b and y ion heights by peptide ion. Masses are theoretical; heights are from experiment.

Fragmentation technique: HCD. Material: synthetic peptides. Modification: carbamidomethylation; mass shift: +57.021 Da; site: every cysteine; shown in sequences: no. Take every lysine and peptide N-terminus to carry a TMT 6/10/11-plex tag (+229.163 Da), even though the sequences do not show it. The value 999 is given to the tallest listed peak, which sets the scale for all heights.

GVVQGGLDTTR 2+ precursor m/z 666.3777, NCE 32
175.119 410 y1
276.167 50 y2
287.192 170 b1
360.188 50 y7++
377.214 999 y3
386.260 360 b2
485.328 360 b3
492.241 50 y4
605.325 10 y5
613.387 300 b4
662.347 40 y6
670.409 90 b5
719.368 220 y7
727.430 210 b6
840.514 170 b7
847.427 180 y8
946.495 280 y9
955.541 819 b8
1045.564 80 y10
1056.589 110 b9
1157.636 130 b10

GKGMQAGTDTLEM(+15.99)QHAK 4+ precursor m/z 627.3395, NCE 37
292.690 479 y3++
376.276 520 y1
416.759 94 b4++
430.237 104 y5++
447.313 999 y2
480.789 198 b5++
516.307 146 b6++
544.818 42 b7++
584.372 541 y3
595.342 135 b8++
652.855 833 b9++
703.379 583 b10++
712.430 104 y4
759.921 416 b11++
824.442 489 b12++
897.960 83 b13++

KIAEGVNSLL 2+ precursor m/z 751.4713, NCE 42
132.102 30 y1
245.186 70 y2
479.310 999 b5++
528.845 440 b6++
585.866 729 b7++
587.428 210 b1
629.382 130 b8++
700.512 70 b2
771.549 50 b3
900.592 80 b4
957.613 120 b5
1056.682 50 b6
1170.725 40 b7

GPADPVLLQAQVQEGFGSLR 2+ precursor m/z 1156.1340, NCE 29
175.119 40 y1
287.192 60 b1
432.257 20 y4
455.282 30 b3
570.308 999 b4
636.346 70 y6
667.361 20 b5
765.389 20 y7
766.430 60 b6
879.514 70 b7
893.448 30 y8
1013.042 20 y19++
1191.612 80 y11
1319.670 100 y12
1418.820 30 b12
1432.754 70 y13
1545.838 60 y14
1675.922 30 b14
1741.960 599 y16
1856.986 20 y17

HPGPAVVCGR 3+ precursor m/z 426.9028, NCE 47
175.119 150 y1
184.118 70 b1++
232.140 80 y2
232.645 40 b2++
261.155 150 b3++
345.200 20 b5++
367.229 999 b1
392.171 150 y3
464.282 40 b2
491.239 190 y4
521.303 260 b3
590.308 130 y5
661.345 140 y6
758.398 30 y7
815.419 40 y8

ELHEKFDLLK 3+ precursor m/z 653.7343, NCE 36
359.213 330 b1
376.276 340 y1
472.297 240 b2
489.360 180 y2
548.332 170 b5++
602.444 559 y3
609.356 180 b3
611.402 250 y6++
621.866 130 b6++
675.924 200 y7++
679.379 999 b7++
717.471 160 y4
735.922 200 b8++
738.398 240 b4
744.453 280 y8++
792.464 140 b9++
800.995 270 y9++
864.539 180 y5
1095.656 20 b5
1221.797 30 y6
1350.840 20 y7
1357.752 40 b7

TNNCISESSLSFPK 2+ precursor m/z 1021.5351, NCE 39
331.218 110 b1
376.276 280 y1
445.261 100 b2
473.328 999 y2
559.304 100 b3
620.397 120 y3
707.429 120 y4
719.334 230 b4
820.513 40 y5
832.418 170 b5
907.545 50 y6
919.451 80 b6
994.577 20 y7
1048.493 90 b7
1135.525 70 b8
1210.652 30 y9
1222.557 70 b9
1335.641 30 b10
1422.673 40 b11

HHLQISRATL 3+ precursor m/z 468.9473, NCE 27
252.648 818 b2++
309.190 636 b3++
367.229 545 b1
373.219 726 b4++
429.761 91 b5++
451.277 91 y8++
504.288 999 b2
519.806 272 y9++
547.320 363 y5
617.372 182 b3
660.404 818 y6
788.462 999 y7
901.547 182 y8